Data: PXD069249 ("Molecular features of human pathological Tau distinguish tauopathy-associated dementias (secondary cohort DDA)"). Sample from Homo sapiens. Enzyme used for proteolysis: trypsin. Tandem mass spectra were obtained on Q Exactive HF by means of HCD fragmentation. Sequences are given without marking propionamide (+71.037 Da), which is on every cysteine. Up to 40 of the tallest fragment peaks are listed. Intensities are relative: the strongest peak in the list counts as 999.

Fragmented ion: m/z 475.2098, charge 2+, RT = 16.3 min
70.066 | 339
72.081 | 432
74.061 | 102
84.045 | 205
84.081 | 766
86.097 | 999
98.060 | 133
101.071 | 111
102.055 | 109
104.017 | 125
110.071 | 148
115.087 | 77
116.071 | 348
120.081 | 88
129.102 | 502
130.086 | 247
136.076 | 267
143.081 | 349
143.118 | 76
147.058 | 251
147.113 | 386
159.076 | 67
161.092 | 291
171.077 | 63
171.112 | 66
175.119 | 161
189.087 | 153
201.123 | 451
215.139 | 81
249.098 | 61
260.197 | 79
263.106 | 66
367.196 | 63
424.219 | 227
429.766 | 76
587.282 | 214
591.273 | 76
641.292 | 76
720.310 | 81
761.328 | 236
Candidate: STCYGGYK
How sure: very high
Modified residues: only the fixed ones
Elemental formula: C41H60N10O14S
Error: +4.1 ppm
Cleavages seen: 5 of 7
Source protein: Fibrillin-1 (FBN1, P35555)
Protein's organism: Homo sapiens
Ion assignments:
147.113 y1
367.196 y3
424.219 y4
587.282 y5
761.328 y6
189.087 b2
129.102 y1-H2O
130.086 y1-NH3
171.077 b2-H2O
161.092 a2
74.061 imm(T)
84.081 imm(K-NH3)
136.076 imm(Y)